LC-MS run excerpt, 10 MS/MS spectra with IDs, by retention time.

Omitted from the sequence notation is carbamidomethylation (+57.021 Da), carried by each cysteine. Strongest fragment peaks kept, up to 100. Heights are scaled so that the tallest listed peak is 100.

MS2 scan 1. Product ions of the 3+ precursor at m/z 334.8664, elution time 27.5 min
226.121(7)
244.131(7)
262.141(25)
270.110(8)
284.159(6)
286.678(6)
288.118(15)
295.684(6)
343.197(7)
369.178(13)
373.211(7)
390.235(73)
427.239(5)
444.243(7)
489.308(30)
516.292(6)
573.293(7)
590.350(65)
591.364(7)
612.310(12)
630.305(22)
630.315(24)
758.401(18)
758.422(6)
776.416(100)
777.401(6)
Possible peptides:
1. IIGETVKDK [near certain, 99%]
Labelled peaks:
ion	m/z
y2 +DK	262.141
y3 +K	390.235
y4 +V	489.308
y5 +T	590.350
y5^2	295.684
y7 +GE	776.416
y2-H2O	244.131
y3-NH3	373.211
y5-H2O^2	286.678
y7-H2O	758.401
int GET-H2O	270.110
int GET	288.118
int VKD	343.197
int TVKD	444.243

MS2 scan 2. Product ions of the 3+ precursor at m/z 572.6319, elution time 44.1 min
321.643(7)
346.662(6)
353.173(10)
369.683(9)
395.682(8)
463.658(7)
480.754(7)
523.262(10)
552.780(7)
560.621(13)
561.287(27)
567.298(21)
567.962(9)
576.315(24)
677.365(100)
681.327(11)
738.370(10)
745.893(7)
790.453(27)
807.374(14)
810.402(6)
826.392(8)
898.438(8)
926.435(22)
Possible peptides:
1. SGHIQTGGSTITMQVAK [very likely, 90%]
Labelled peaks:
ion	m/z
y5	576.315
y6 +T	677.365
y7 +I	790.453
b5	523.262
b7 +TG	681.327
b8^2 +G	369.683
b10 +ST	926.435
y9-H2O^2	480.754
b9-H2O	807.374
a10	898.438

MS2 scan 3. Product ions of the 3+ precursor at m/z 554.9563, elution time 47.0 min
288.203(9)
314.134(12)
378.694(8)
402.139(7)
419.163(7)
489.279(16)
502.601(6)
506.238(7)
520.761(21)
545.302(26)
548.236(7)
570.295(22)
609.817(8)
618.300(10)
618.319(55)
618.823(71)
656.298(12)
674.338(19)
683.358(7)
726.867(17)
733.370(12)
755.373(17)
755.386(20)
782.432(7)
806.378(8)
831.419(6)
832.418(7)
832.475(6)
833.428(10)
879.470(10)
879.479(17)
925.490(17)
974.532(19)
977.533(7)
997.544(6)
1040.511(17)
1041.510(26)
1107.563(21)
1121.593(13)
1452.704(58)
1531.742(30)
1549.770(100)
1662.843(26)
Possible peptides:
1. IPSEPVDGIHGSGELR [near certain, 99%]
Labelled peaks:
ion	m/z
y2 +LR	288.203
y6	618.319
y7 +H	755.386
y9 +GI	925.490
y10 +D	1040.511
y10^2	520.761
y11^2 +V	570.295
y12^2 +P	618.823
y14 +SE	1452.704
y14^2	726.867
y15 +P	1549.770
y12-H2O^2	609.817
y13-H2O^2	674.338
y15-H2O	1531.742
parent	1662.843
int PSE	314.134

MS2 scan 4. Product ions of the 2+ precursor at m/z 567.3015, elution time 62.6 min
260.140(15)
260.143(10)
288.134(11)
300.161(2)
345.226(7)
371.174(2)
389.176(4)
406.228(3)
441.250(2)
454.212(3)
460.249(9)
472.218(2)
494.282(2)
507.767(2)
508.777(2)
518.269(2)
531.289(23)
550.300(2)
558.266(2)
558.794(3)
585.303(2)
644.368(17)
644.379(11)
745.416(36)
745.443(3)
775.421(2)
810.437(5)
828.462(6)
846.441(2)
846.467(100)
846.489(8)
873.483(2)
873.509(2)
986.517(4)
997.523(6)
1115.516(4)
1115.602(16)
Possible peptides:
1. TWTTLADAVR [near certain, 99%]
Labelled peaks:
ion	m/z
y3 +AVR	345.226
y4 +D	460.249
y5 +A	531.289
y6 +L	644.368
y7 +T	745.416
y8 +T	846.467
b2 +TW	288.134
b3 +T	389.176
y8-H2O	828.462
y9-H2O^2	507.767
b3-H2O	371.174
b4-H2O	472.218
b5-H2O	585.303
a2	260.140
parent-NH3^2	558.794

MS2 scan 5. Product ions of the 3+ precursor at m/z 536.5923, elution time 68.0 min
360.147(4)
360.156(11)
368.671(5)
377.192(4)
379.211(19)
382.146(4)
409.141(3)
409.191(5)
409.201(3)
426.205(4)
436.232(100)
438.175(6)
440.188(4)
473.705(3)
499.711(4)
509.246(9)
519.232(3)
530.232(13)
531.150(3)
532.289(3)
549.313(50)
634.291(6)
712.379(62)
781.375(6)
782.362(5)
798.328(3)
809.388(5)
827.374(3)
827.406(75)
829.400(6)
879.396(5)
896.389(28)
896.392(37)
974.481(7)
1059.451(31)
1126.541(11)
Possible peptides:
1. VHGDQPFDYIGFGR [very likely, 90%]
Labelled peaks:
ion	m/z
y3 +FGR	379.211
y4 +G	436.232
y5 +I	549.313
y6 +Y	712.379
y7 +D	827.406
y8 +F	974.481
b6	634.291
b7 +F	781.375
b8 +D	896.389
b9 +Y	1059.451
b9^2	530.232
y5-NH3	532.289
y7-H2O	809.388
b5-H2O	519.232
b8-NH3^2	440.188
int PFD	360.156
int HGDQ	438.175

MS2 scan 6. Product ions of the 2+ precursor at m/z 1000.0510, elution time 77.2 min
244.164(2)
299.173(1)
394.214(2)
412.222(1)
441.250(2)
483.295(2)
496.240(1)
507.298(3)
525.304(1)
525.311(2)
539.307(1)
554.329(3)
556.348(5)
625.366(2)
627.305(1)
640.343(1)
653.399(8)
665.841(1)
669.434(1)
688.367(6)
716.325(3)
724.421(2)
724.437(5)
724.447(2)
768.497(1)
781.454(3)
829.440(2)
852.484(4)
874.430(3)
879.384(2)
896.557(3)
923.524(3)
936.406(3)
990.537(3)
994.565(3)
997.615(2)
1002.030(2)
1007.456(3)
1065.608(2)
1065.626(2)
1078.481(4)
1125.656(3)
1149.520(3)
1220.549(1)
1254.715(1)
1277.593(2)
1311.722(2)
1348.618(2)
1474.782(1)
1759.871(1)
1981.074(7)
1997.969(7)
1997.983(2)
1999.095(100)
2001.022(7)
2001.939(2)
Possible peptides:
1. GPASVLYGEGATGAVINVVPK [near certain, 99%]
Labelled peaks:
ion	m/z
y2 +PK	244.164
y5 +NVV	556.348
y6 +I	669.434
y7 +V	768.497
y9 +GA	896.557
y10 +T	997.615
y12 +GA	1125.656
y13 +E	1254.715
y14 +G	1311.722
y15 +Y	1474.782
b5	412.222
b6 +L	525.304
b7 +Y	688.367
b9 +GE	874.430
y12-H2O^2	554.329
b5-H2O	394.214
b6-H2O	507.298
parent	1999.095

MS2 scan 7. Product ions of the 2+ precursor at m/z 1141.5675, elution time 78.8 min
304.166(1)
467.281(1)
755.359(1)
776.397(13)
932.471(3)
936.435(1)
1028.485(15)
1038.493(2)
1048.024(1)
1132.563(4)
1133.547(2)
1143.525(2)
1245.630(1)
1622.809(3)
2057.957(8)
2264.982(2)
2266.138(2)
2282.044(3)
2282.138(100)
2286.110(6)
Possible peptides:
1. LIPSDDNGPGAIEAGVPEFIDR [very likely, 90%]
Labelled peaks:
ion	m/z
y6	776.397
y8 +GV	932.471
y10 +EA	1132.563
y11 +I	1245.630
y18^2	936.435
y20^2 +PS	1028.485
b7	755.359
b12-NH3	1133.547
parent	2282.138

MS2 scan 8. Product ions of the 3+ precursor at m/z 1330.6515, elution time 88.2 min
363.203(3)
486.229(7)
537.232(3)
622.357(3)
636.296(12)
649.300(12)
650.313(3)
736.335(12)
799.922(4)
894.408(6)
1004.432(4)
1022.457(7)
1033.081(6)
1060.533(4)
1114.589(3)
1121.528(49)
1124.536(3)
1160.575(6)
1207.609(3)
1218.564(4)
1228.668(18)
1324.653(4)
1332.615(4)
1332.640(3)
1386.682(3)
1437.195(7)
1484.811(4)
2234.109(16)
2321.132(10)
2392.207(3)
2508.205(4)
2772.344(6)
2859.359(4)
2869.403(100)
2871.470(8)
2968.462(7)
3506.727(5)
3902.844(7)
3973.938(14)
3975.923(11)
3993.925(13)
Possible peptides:
1. [Gln->pyro-Glu]-QNFIYSGTQVPPPADASPGGNFYGGGNAEILNLDEIRK [very likely, 90%]
Labelled peaks:
ion	m/z
y13	1484.811
y15^2 +GG	799.922
y21	2234.109
y22 +S	2321.132
y23 +A	2392.207
y27	2772.344
y27^2	1386.682
y28 +P	2869.403
y29 +V	2968.462
b4	486.229
b5 +Y	649.300
b6 +S	736.335
b8 +GT	894.408
b9 +Q	1022.457
b10 +V	1121.528
b11 +P	1218.564
y20-NH3^2	1060.533
b9-H2O	1004.432
parent-H2O^3	1324.653
int PPPA	363.203

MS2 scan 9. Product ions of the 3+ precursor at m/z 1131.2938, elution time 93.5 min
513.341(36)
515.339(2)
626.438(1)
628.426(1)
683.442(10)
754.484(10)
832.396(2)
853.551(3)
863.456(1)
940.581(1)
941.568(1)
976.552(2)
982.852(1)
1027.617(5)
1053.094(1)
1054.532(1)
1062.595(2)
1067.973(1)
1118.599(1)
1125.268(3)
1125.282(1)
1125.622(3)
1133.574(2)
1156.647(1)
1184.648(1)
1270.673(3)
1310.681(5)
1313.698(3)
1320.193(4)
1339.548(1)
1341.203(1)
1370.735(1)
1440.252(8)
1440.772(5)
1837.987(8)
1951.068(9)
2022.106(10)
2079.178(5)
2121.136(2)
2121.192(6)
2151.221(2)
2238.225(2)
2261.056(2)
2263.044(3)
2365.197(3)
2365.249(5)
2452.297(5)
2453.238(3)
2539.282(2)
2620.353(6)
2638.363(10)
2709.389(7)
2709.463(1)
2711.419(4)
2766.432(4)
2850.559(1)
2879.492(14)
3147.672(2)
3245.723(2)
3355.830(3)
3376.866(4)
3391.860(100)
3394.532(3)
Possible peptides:
1. VVRPPYTGADVSAPLGSGLLAVDESSVAGLPGLVK [very likely, 90%]
Labelled peaks:
ion	m/z
y5	513.341
y7 +GL	683.442
y8 +A	754.484
y9 +V	853.551
y10 +S	940.581
y11 +S	1027.617
y12 +E	1156.647
y14 +VD	1370.735
y22	2079.178
b13	1313.698
b19	1837.987
b20 +L	1951.068
b21 +A	2022.106
b22 +V	2121.192
b23^2 +D	1118.599
b24 +E	2365.249
b25 +S	2452.297
b26 +S	2539.282
b27 +V	2638.363
b28 +A	2709.389
b29 +G	2766.432
b30 +L	2879.492
b30^2	1440.252
b34	3245.723
b27-H2O	2620.353
b27-H2O^2	1310.681
parent-H2O^3	1125.282
parent-NH3^3	1125.622
parent	3391.860

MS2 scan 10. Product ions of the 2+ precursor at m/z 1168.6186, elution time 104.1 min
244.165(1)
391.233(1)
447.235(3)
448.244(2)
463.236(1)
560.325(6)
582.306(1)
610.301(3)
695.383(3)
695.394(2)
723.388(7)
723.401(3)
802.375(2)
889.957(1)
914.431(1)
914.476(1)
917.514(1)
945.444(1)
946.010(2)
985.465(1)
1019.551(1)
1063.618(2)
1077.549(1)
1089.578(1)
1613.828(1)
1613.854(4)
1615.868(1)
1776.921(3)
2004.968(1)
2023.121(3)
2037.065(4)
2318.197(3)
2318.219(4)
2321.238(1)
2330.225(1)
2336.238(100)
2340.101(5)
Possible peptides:
1. WLFIYPEQGIATVNEIAFPK [very likely, 90%]
Labelled peaks:
ion	m/z
y2 +PK	244.165
y3 +F	391.233
y8	917.514
y10 +AT	1089.578
y15	1613.854
y16 +Y	1776.921
y18 +FI	2037.065
b3 +WLF	447.235
b4 +I	560.325
b5 +Y	723.388
b8 +PEQ	1077.549
a5	695.394
parent	2336.238

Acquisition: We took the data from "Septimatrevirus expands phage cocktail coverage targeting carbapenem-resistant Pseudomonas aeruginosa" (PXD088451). Digestion: trypsin. Spectrometer: timsTOF HT.